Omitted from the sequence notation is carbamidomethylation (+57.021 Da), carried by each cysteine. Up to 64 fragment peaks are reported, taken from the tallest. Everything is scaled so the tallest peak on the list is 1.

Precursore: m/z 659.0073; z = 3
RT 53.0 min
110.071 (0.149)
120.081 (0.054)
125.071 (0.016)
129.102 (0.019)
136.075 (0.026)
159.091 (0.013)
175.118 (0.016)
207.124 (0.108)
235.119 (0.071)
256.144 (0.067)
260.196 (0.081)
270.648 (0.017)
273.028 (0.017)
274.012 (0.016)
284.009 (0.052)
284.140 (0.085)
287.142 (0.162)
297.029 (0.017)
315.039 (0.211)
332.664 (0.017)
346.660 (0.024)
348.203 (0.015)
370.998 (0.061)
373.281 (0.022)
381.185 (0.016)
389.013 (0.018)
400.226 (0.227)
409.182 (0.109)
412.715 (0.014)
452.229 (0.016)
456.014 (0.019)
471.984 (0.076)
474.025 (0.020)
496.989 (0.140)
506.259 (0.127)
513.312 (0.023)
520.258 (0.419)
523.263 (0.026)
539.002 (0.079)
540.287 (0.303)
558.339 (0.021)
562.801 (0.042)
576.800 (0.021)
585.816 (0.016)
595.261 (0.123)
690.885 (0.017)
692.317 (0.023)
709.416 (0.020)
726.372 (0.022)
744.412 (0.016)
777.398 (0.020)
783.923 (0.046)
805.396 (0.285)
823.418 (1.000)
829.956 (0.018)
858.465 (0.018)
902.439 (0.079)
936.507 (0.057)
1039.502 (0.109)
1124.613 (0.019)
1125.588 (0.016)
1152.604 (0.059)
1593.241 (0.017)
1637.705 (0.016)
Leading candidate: [Acetyl]-SAAHWPLPHIPWPGPNR
Confidence in the match: 99%
Lower-ranked matches: none
Calculated monoisotopic mass: 1974.0013 Da
Precursor error: -0.6 ppm
Matched intensity: 66%
From protein: Putative nucleotidyltransferase MAB21L1 (MAB21L1, Q13394)
Protein positions: 183-199
Residues whose order the peaks leave open: S1-H4, P13-N16
Ion assignments:
- y1, 175.118
- y5, 540.287
- y5^2, 270.648
- y6, 726.372
- y7, 823.418
- y8, 936.507
- y10^2, 585.816
- y12^2, 690.885
- y13^2, 783.923
- b4, 409.182
- b5, 595.261
- b6, 692.317
- b6^2, 346.660
- b7, 805.396
- b8, 902.439
- b9, 1039.502
- b9^2, 520.258
- b10, 1152.604
- b10^2, 576.800
- y5-NH3, 523.263
- a4, 381.185
- a7, 777.398
- int(PH-CO), 207.124
- int(PH), 235.119
- int(WP-CO), 256.144
- int(WP), 284.140
- int(LPH), 348.203
- int(PLPHI), 558.339
- immonium H, 110.071
- immonium W, 159.091

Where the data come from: This sample is of Homo sapiens origin. Protease used: trypsin. Frag. method: HCD.